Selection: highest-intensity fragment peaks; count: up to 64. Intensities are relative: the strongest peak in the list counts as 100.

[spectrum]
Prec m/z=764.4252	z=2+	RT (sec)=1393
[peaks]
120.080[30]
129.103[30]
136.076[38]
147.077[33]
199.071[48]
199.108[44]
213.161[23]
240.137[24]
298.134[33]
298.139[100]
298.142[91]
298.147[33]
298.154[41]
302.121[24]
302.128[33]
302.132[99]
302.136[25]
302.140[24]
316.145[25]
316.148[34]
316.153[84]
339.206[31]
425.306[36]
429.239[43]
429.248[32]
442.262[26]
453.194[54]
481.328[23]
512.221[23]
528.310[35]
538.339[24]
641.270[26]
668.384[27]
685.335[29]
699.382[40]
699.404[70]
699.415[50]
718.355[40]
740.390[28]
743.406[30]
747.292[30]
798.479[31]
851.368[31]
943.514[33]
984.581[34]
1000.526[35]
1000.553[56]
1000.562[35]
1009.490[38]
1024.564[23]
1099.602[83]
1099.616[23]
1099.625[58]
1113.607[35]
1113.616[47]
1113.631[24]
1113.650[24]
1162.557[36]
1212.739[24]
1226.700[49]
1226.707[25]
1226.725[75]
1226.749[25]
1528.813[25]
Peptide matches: {"DTVIVGTVKAELPEG": "99%"}
PTMs: none
Formula: C67H114N16O24
Matched intensity: 25%
Bond coverage: 8 of 14
Neutral mass: 1526.836 Da
Annotated peaks:
ion	m/z
b3-H2O	298.14
y11	1099.60
b12	1226.70
b2-H2O	199.07
b11	1113.62
b4	429.24
b5	528.31
y10	1000.53
b3	316.15
b10	984.58
y9	943.51
y7	743.41
internal KAEL	442.26
y3	302.14

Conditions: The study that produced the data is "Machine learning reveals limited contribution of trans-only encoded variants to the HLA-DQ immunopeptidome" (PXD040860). This sample is of Homo sapiens origin. Recorded for this sample: run type: fraction series; strain: IHW09061; material: HLA-homozygous B lymphoblastoid cells; medium: RPMI with 15% fetal bovine serum and sodium pyruvate; extract: HLA-DQ-bound peptides (SPVL3 antibody affinity eluate); fraction: RP-HPLC fraction 21. The workflow contained no protease digestion step. Source instrument: TripleTOF 5600.